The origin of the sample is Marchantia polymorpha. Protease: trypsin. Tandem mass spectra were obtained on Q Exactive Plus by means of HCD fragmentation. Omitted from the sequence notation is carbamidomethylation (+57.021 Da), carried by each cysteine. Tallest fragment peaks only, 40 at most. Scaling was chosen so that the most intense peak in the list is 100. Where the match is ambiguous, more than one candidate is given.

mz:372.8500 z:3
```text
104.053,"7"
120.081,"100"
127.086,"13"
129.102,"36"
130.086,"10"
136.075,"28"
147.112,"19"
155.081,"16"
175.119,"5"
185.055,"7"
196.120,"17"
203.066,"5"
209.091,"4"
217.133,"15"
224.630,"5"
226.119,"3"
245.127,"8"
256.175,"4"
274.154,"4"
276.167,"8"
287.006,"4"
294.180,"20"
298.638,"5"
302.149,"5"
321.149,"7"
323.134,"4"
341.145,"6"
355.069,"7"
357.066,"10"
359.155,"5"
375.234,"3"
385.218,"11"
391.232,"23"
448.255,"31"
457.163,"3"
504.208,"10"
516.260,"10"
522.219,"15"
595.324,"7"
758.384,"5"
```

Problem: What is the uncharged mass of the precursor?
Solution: That works out to 1115.528 Da: (m/z − 1.00728) × 3.

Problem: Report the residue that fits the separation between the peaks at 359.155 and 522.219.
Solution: The gap equals 163.064 and corresponds to tyrosine (Y), which has a residue mass of 163.063.

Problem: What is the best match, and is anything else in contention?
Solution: DDKYFGPFK
Confidence: 0.99

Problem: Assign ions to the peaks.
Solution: y1 = 147.11 | y2 = 294.18 | y3 = 391.23 | y3++ = 196.12 | y4 = 448.26 | y4++ = 224.63 | y5 = 595.32 | y6 = 758.38 | b3 = 359.16 | b4 = 522.22 | y1-H2O = 129.10 | y1-NH3 = 130.09 | b3-H2O = 341.15 | b4-H2O = 504.21 | a2 = 203.07 | int. GP-CO = 127.09 | int. GP = 155.08 | int. PF-CO = 217.13 | int. PF = 245.13 | int. FGP = 302.15 | imm. F = 120.08 | imm. Y = 136.08